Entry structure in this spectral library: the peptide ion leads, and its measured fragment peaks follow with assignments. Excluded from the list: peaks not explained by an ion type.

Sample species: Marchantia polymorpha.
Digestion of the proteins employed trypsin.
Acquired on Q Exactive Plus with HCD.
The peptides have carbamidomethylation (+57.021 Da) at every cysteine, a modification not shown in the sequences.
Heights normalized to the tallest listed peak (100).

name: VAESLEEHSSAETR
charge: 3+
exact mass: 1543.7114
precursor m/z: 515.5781
102.055:18.8 <E immonium>
110.071:20.9 <H immonium>
143.117:100.0 <a2>
158.092:12.1 <y1-NH3>
171.112:89.2 <b2>
173.091:14.0 <int(AE-CO)>
173.128:13.6 <int(SL-CO)>
175.118:46.8 <y1>
201.087:12.1 <int(AE)>
201.123:16.3 <int(SL)>
276.166:50.0 <y2>
394.187:24.3 <y7 2+>
563.278:14.0 <y5>
579.767:29.0 <y10 2+>
623.289:61.4 <y11 2+>
650.314:45.7 <y6>
678.802:44.7 <y12-H2O 2+>
687.807:51.0 <y12 2+>
714.315:13.1 <y13-H2O 2+>
723.324:69.6 <y13 2+>
787.373:40.7 <y7>
916.408:22.1 <y8>
1045.438:21.0 <y9>
//
Reliability: 99%

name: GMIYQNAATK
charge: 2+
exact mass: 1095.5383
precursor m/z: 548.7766
101.071:4.6 <Q immonium>
129.102:7.7 <y1-H2O>
130.086:3.7 <y1-NH3>
136.075:19.1 <Y immonium>
147.113:8.1 <y1>
161.074:43.7 <a2>
189.069:49.3 <b2>
248.159:10.3 <y2>
249.159:17.7 <int(IY-CO)>
277.153:5.2 <int(IY)>
292.129:8.6 <int(YQ)>
302.152:18.0 <b3>
319.197:12.5 <y3>
385.182:4.1 <int(QNAA)>
390.234:6.7 <y4>
398.202:7.0 <y7 2+>
406.170:4.1 <int(YQN)>
477.205:3.9 <int(YQNA)>
487.249:3.9 <y5-NH3>
504.277:21.4 <y5>
614.328:6.4 <y6-H2O>
615.309:13.8 <y6-NH3>
632.335:35.1 <y6>
795.398:100.0 <y7>
908.483:29.0 <y8>
//
Reliability: 99%

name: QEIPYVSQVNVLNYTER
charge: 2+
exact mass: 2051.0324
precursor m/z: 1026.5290
101.071:7.7 <a1>
136.075:11.1 <Y immonium>
175.118:15.8 <y1>
230.113:14.2 <a2>
233.128:26.0 <int(PY-CO)>
240.097:19.3 <b2-H2O>
241.080:12.3 <b2-NH3>
258.107:93.8 <b2>
261.122:33.7 <int(PY)>
353.180:28.6 <b3-H2O>
354.167:8.6 <b3-NH3>
360.190:23.0 <int(PYV)>
371.191:66.9 <b3>
405.209:9.2 <y3>
568.273:10.7 <y4>
575.279:7.7 <int(PYVSQ)>
614.278:7.7 <b5-NH3>
674.348:11.6 <int(PYVSQV)>
682.311:18.6 <y5>
795.397:26.1 <y6>
832.919:10.2 <y14-NH3 2+>
841.427:45.9 <y14 2+>
894.459:7.3 <y7>
897.967:9.7 <y15 2+>
1008.508:40.2 <y8>
1017.514:30.5 <precursor-H2O 2+>
1107.573:24.3 <y9>
1235.638:16.5 <y10>
1322.666:82.8 <y11>
1421.731:27.0 <y12>
1584.801:9.0 <y13>
1681.847:100.0 <y14>
//
Reliability: 90%